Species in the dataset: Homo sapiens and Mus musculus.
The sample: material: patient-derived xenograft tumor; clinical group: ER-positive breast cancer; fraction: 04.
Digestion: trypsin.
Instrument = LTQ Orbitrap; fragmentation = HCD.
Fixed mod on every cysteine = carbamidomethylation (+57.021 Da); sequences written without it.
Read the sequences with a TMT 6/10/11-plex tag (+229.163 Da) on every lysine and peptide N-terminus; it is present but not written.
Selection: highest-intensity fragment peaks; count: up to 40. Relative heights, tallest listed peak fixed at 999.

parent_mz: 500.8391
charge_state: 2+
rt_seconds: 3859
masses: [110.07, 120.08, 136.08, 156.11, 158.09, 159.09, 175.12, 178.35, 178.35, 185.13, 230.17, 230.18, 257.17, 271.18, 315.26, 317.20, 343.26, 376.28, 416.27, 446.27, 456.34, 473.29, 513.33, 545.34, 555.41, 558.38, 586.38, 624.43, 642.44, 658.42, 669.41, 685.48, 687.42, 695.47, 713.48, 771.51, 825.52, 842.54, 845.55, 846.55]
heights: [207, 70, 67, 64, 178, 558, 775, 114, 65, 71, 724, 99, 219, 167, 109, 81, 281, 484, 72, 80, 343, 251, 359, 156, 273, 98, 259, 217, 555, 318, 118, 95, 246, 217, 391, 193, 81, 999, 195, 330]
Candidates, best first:
* LIVSALR [0.55]
* IIVSAIR [0.30]
* LLVSALR [0.05]
I/L variants: identical fragment masses.
Observed mass: 999.664 Da
Ion assignments under the best match: y1 175.12, tag ion 230.17, b4 642.44, b5 713.48, b2 456.34, y6 658.42, b1 343.26, b3 555.41, b4-H2O 624.43, b5-H2O 695.47, y1-NH3 158.09, y2-NH3 271.18, y5 545.34, a1 315.26, a5 685.48, y4 446.27